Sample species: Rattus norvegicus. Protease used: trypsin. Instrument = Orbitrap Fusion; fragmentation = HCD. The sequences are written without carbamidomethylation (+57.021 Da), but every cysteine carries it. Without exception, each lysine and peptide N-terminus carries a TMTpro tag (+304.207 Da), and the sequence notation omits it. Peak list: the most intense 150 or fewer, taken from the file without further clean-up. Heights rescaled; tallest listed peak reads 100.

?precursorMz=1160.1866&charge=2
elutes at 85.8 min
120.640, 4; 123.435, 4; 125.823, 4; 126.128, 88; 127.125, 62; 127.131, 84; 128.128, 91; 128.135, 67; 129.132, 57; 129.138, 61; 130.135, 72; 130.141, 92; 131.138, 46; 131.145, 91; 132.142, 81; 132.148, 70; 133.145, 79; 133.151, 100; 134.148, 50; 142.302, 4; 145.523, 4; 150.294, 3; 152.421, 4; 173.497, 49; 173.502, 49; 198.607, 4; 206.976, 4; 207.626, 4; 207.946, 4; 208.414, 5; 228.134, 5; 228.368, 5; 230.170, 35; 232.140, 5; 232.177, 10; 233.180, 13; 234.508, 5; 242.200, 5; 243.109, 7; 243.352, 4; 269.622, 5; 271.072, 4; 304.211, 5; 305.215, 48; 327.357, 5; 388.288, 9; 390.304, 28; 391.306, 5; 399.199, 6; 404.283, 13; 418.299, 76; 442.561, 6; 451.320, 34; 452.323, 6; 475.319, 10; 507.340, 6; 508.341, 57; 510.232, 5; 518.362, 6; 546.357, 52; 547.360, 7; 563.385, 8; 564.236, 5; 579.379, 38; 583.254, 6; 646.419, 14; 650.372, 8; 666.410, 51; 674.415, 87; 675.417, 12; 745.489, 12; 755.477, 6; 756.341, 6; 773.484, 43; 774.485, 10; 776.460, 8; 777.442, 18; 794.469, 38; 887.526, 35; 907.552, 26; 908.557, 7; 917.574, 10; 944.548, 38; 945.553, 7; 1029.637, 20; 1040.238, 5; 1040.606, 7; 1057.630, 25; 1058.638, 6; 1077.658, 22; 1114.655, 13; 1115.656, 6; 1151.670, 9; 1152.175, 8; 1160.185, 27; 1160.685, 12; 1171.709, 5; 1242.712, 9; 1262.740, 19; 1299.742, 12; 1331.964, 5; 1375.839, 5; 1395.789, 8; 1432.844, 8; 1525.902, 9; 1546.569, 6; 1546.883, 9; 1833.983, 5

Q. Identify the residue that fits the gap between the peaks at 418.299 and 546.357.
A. The gap equals 128.058 and corresponds to glutamine (Q), which has a residue mass of 128.059.

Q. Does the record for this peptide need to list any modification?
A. No.

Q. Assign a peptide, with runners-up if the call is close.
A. LQQVNGLGQGLIQSAGK
Reliability: almost certain, 99%
Next best: nothing close

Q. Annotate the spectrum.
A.
* 133.151 = reporter ion
* 130.141 = reporter ion
* 128.128 = reporter ion
* 131.145 = reporter ion
* 126.128 = reporter ion
* 674.415 = b3+
* 127.131 = reporter ion
* 132.142 = reporter ion
* 133.145 = reporter ion
* 418.299 = b1+
* 130.135 = reporter ion
* 132.148 = reporter ion
* 128.135 = reporter ion
* 127.125 = reporter ion
* 129.138 = reporter ion
* 129.132 = reporter ion
* 508.341 = y2+
* 546.357 = b2+
* 666.410 = y4+
* 134.148 = reporter ion
* 305.215 = tag ion
* 131.138 = reporter ion
* 773.484 = b4+
* 794.469 = y5+
* 579.379 = y3+
* 944.548 = b6+
* 887.526 = b5+
* 451.320 = y1+
* 390.304 = a1+
* 1160.185 = precursor++
* 907.552 = y6+
* 1057.630 = b7+
* 1077.658 = y8+
* 1029.637 = a7+
* 1262.740 = y10+
* 777.442 = y5-NH3+
* 646.419 = a3+
* 1114.655 = b8+
* 1160.685 = precursor++ 13C
* 675.417 = b3+ 13C
* 745.489 = a4+
* 1299.742 = b10+
* 774.485 = b4+ 13C
* 1525.902 = b12+
* 1242.712 = b9+
* 1151.670 = precursor-NH3++
* 1546.883 = y13+
* 1152.175 = precursor-NH3++ 13C
* 1395.789 = b11-NH3+
* 1432.844 = y12+
* 776.460 = y5-H2O+
* 908.557 = y6+ 13C
* 547.360 = b2+ 13C
* 1040.606 = b7-NH3+
* 945.553 = b6+ 13C
* 243.109 = int. GQG
* 755.477 = b4-H2O+
* 1058.638 = b7+ 13C
* 399.199 = int. QVNG
* 452.323 = y1+ 13C
* 518.362 = a2+
* 1115.656 = b8+ 13C
* 391.306 = a1+ 13C
* 228.134 = int. QV

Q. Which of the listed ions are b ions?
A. b1, b2, b3, b4, b5, b6, b7, b8, b9, b10 and b12.

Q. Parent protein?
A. Microtubule-actin cross-linking factor 1 (Macf1, D3ZHV2), residues 3224 to 3240.

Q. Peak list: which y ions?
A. y1, y2, y3, y4, y5, y6, y8, y10, y12 and y13.